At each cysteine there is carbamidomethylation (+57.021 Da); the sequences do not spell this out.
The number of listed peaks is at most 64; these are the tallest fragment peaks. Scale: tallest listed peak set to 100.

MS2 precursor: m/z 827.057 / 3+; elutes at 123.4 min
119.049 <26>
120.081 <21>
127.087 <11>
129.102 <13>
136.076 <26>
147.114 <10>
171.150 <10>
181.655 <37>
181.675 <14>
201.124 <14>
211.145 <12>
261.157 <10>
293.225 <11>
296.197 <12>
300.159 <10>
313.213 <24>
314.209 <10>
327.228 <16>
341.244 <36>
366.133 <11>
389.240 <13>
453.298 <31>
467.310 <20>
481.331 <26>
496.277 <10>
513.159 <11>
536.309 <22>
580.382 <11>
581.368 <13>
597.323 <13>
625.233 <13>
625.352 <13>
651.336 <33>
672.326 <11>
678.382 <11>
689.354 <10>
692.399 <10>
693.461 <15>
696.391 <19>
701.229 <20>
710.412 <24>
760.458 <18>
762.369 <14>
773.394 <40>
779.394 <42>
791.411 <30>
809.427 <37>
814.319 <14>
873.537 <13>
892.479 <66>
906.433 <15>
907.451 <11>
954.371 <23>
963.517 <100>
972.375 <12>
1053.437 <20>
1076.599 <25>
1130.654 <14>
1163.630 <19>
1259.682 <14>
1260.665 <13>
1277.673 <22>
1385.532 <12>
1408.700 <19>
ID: SDYM(ox)GMLGTVMNSLALQDFLEK
Reliability: moderate
Next best: SDYMGM(ox)LGTVMNSLALQDFLEK (very weak)
Too few site-determining ions to place the modification firmly.
From protein: Uridylate kinase (pyrH, P9WHK5); Measured neutral mass: 2478.149 Da
Identified fragments, taking the likeliest candidate: 120.081: imm F, 129.102: y1-H2O, 136.076: imm Y, 147.114: y1, 201.124: int(TV), 366.133: b3, 389.240: y3, 536.309: y4, 651.336: y5, 701.229: b6, 762.369: y6-NH3, 779.394: y6, 814.319: b7, 892.479: y7, 954.371: b9-H2O, 963.517: y8, 972.375: b9, 1053.437: b10-H2O, 1076.599: y9, 1163.630: y10, 1277.673: y11

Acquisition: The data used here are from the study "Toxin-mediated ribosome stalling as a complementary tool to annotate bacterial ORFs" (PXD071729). The sample was obtained from Mycobacterium tuberculosis H37Rv. Cleaved with trypsin. Analysis was carried out on Orbitrap Eclipse.